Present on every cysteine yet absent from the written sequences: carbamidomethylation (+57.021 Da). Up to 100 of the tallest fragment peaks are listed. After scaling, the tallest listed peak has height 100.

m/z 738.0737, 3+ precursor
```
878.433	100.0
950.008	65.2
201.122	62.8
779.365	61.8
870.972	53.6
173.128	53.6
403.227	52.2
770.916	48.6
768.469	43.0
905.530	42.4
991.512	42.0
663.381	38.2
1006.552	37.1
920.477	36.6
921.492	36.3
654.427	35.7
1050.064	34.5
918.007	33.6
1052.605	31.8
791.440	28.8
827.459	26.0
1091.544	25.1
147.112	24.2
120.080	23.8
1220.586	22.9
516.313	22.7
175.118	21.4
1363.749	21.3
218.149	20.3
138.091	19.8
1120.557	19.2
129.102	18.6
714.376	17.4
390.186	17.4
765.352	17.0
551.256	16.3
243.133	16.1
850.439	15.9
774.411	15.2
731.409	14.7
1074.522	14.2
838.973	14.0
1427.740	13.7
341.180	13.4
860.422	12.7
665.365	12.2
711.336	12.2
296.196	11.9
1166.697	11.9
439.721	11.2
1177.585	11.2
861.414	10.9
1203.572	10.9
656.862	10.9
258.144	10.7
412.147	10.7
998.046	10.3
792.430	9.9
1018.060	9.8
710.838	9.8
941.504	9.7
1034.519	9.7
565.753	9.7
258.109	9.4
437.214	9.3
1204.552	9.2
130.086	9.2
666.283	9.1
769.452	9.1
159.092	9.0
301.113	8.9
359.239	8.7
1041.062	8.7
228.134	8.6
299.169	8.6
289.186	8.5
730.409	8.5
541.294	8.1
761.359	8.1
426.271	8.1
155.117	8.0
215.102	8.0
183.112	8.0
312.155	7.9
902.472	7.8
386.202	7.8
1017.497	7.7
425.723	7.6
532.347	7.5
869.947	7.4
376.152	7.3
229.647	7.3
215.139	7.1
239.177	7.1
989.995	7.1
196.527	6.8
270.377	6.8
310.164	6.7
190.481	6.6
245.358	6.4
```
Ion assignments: 120.080 = imm(F), 173.128 = a(2), 175.118 = y(1), 183.112 = b(2)-H2O, 201.122 = b(2), 258.144 = internal SLG, 296.196 = b(3)-H2O, 359.239 = y(3), 376.152 = internal IDM[Oxidation], 541.294 = b(6)-H2O, 654.427 = y(6), 656.862 = y(11)²⁺, 714.376 = y(12)²⁺, 768.469 = y(7), 770.916 = y(13)²⁺, 827.459 = y(14)²⁺, 838.973 = y(15)-CH4SO²⁺, 870.972 = y(15)²⁺, 905.530 = y(8), 918.007 = y(17)-CH4SO²⁺, 921.492 = y(16)²⁺, 941.504 = y(17)-NH3²⁺, 950.008 = y(17)²⁺, 998.046 = y(18)-NH3²⁺, 1006.552 = y(18)²⁺, 1018.060 = y(19)-CH4SO²⁺, 1041.062 = y(19)-H2O²⁺, 1050.064 = y(19)²⁺, 1052.605 = y(9), 1363.749 = y(12)-CH4SO, 1427.740 = y(12)
Rank 1: ISLGTSIIDM[Oxidation]LFHNPVVLAR
Reliability: confident
Modified residues: oxidation on M10
Calculated monoisotopic mass: 2211.2086 Da
Matched intensity: 43%
Cleavages seen: 15 of 19
Source protein: Luciferase-like monooxygenase family protein (NVIE_023720, A0A060HU45)
Position in protein: 82-101
Order not shown by the fragments: M10-L11, P15-V17, L18-A19
Apparently also in the isolation window: LGEHNIDVLEGNEQFINAAK (3+), giving 147.112 = y(1), 218.149 = y(2), 289.186 = y(3), 403.227 = y(4), 437.214 = b(4), 516.313 = y(5), 551.256 = b(5), 663.381 = y(6), 779.365 = b(7), 791.440 = y(7), 878.433 = b(8), 920.477 = y(8), 991.512 = b(9), 1034.519 = y(9), 1091.544 = y(10), 1120.557 = b(10), 1177.585 = b(11), 1220.586 = y(11)

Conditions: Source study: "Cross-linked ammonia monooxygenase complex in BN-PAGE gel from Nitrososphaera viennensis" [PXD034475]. Organism of origin: Nitrososphaera viennensis EN76. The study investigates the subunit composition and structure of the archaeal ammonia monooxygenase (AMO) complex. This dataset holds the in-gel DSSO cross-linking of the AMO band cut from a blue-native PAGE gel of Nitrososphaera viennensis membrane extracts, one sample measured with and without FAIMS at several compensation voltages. Experimental condition: strain: EN76; material: membrane protein complex (ammonia monooxygenase band); treatment: DSSO cross-linking; medium: freshwater medium with ammonium chloride and pyruvate, continuous culture; extract: DDM membrane extract, BN-PAGE band 7. The protease here was trypsin. Acquisition: HCD on Q Exactive HF.